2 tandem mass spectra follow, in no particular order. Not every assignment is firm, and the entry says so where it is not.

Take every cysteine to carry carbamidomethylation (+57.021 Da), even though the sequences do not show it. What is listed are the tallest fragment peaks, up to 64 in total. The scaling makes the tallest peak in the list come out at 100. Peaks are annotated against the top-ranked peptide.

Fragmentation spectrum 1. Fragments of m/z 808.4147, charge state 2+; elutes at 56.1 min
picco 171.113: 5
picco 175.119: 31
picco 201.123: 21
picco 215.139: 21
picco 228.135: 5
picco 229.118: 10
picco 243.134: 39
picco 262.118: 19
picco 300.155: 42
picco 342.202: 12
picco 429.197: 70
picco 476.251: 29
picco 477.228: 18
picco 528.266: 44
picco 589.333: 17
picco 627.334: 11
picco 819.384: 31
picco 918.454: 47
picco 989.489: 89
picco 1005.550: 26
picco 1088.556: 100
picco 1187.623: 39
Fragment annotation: 477.228 is y4+, 819.384 is y7+, 918.454 is y8+, 989.489 is y9+, 1088.556 is y10+, 1187.623 is y11+, 300.155 is b3+, 429.197 is b4+, 528.266 is b5+, 627.334 is b6+, 171.113 is int VA, 201.123 is int DL-CO, 215.139 is int LT, 229.118 is int DL, 243.134 is int LE, 342.202 is int LEV
Candidate: ADLEVVAVNDLTDNK, 50% or ADIEVVAVNDLTDNK, 50%
I/L variants: identical fragment masses.
Neutral mass: 1614.815 Da

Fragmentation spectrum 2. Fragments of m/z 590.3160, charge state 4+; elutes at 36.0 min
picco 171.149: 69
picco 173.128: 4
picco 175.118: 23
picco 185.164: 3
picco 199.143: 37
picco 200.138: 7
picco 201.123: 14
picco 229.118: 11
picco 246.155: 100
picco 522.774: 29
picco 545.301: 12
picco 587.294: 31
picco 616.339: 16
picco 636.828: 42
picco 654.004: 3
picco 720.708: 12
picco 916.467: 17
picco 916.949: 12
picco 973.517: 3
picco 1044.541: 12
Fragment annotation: 175.118 is y1+, 1044.541 is y11+, 522.774 is y11++, 587.294 is y12++, 636.828 is y13++, 654.004 is y19+++, 720.708 is y21+++, 199.143 is b2+, 973.517 is b9+, 171.149 is a2+, 173.128 is int VT-CO, 201.123 is int VT, 229.118 is int VE
Candidate: VVVTKDETTIVEGAGDAEAIKGR, 90%
Precursor error: -3.8 ppm; Neutral mass: 2357.235 Da

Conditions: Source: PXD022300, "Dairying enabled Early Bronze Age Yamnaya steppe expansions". Ancient dental calculus from individuals of the western Eurasian steppe, from the Eneolithic to the Late Bronze Age, was analysed by shotgun palaeoproteomics. The aim was to detect dietary milk proteins and their animal source, and to test whether dairying began at the start of the Early Bronze Age. Each run is one individual's calculus extract. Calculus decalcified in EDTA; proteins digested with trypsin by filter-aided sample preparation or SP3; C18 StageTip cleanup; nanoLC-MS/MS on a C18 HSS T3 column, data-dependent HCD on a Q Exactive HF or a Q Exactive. The digestion used trypsin. The instrument in this experiment was Q Exactive HF.